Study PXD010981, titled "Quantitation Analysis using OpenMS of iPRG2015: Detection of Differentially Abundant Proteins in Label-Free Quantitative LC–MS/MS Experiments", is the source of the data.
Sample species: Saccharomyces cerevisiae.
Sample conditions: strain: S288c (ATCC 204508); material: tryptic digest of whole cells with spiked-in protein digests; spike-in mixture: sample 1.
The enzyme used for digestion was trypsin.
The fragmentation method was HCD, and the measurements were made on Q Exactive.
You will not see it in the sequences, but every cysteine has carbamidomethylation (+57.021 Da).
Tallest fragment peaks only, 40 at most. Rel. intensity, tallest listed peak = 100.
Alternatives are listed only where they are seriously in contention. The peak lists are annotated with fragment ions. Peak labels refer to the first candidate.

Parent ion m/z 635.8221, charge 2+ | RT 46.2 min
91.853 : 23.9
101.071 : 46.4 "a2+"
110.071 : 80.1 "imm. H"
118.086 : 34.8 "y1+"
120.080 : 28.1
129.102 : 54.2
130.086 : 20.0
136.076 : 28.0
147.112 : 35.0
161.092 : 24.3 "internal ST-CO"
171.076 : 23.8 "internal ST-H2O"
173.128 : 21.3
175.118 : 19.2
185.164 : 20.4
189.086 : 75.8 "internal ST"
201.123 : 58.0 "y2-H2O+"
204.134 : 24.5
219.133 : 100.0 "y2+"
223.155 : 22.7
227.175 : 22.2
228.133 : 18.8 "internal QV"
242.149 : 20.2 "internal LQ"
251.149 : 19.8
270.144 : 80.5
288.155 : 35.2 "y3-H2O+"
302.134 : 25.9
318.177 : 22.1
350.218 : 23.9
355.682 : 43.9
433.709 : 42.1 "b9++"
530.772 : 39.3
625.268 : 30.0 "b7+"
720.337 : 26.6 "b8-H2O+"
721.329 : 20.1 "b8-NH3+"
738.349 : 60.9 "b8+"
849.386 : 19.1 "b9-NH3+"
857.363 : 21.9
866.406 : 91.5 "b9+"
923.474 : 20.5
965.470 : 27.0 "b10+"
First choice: GAGHSNTLQVSTV (prob. 0.99)
Mods: none
Chemical formula: C52H87N17O20
Precursor mass error: -1.3 ppm
Intensity explained: 57%
Cleavages seen: 6 of 12
Protein: Pyruvate kinase 1 (CDC19, P00549)
Taxon: Saccharomyces cerevisiae
Observed mass: 1269.630 Da